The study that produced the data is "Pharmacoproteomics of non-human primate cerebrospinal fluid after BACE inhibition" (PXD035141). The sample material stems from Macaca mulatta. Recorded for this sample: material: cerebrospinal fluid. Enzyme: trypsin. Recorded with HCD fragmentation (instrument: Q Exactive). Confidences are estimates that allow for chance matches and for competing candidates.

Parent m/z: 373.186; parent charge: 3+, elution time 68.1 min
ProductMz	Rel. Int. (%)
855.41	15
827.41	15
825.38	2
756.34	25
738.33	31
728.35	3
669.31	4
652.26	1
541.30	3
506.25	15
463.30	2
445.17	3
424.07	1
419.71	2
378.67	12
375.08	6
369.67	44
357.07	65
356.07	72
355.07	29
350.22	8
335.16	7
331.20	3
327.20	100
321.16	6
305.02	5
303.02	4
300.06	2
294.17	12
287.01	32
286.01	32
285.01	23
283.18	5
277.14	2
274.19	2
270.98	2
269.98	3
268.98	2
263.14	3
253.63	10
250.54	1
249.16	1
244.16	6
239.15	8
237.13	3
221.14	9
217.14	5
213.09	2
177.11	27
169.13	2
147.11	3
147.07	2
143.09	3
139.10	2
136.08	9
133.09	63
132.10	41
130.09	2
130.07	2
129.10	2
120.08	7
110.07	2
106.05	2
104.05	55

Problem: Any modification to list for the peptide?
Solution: No modifications to list.

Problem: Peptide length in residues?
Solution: Its length is 9 residues.

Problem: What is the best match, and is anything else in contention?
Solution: RHPDYSVML
Probability correct: 0.99
Also possible: none found

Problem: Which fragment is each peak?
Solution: y1 at 132.10; y2 at 263.14; b2 at 294.17; b4 at 506.25; b4^2 at 253.63; b5 at 669.31; b5^2 at 335.16; b6 at 756.34; b6^2 at 378.67; b7 at 855.41; b2-17 at 277.14; b6-18 at 738.33; b6-18^2 at 369.67; a6 at 728.35; a7 at 827.41; imm(M) at 104.05; imm(H) at 110.07; imm(Y) at 136.08

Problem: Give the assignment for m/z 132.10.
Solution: The m/z 132.10 peak is y1, meaning the last residue (L), charge 1+.

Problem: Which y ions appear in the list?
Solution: y1 and y2.

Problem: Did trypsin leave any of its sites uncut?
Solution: The enzyme failed to cut after R1, giving a count of 1.

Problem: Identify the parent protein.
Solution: Albumin (ALB, Q28522), residues 353 to 361; the same sequence is also encoded elsewhere (other genes: 1).